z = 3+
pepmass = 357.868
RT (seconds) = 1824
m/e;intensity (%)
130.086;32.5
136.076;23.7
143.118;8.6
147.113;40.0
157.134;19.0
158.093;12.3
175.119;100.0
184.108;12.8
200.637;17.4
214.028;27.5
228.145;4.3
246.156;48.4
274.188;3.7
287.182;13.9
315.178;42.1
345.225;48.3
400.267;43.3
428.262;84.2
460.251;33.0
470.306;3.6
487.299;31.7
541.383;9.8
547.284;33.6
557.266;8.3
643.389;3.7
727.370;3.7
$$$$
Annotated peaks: y1 175.119; y2 246.156; y3 345.225; y4 460.251; y5 547.284; b2 228.145; b3 315.178; b3++ 158.093; b4 428.262; b7 727.370; a3 287.182; a4 400.267
Plausible peptides: {"ARSLPSDVAR": "99%"}
Modifications: none
Molecular formula: C44H78N16O15
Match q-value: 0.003
Measured neutral mass: 1070.582 Da
Order taken from the database: A1-R2

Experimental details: Protease used: trypsin. Mass spectrometer: Q Exactive.